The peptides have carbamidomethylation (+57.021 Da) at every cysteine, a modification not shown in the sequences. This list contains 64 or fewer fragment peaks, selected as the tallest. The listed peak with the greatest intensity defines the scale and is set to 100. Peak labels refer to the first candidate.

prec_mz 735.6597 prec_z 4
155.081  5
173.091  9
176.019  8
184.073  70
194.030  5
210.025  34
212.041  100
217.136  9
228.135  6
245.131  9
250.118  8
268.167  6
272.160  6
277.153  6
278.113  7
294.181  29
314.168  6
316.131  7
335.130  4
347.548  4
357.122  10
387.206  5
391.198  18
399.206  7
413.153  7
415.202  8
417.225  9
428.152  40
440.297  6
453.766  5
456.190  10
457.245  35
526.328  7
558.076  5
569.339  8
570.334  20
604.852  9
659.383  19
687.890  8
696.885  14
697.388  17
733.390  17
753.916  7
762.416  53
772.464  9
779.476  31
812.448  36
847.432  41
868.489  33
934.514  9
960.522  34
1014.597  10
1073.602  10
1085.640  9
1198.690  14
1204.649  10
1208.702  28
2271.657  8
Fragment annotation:
294.181 → y2
457.245 → y3
570.334 → y4
733.390 → y5
847.432 → y6
960.522 → y7
1073.602 → y8
1204.649 → y9
440.297 → b4
569.339 → b5
779.476 → b7
1208.702 → b11
604.852 → b11++
762.416 → b14++
868.489 → b16++
277.153 → y2-NH3
687.890 → b13-H2O++
217.136 → int LM-CO
228.135 → int LN
245.131 → int LM
250.118 → int NY-CO
278.113 → int NY
316.131 → int PSM
391.198 → int LNY
415.202 → int PSMV
Top hit: GLIREPLKSVDPSMVLMLLNYLYFK
Confidence: almost certain
Precursor error: +1.1 ppm; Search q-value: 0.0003; Taxon: Salmo salar; Observed mass: 2938.610 Da

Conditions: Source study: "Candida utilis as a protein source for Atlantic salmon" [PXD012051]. Sample organism: Salmo salar. Sample conditions: material: blood plasma. The proteins were cleaved with trypsin. The instrument was Q Exactive.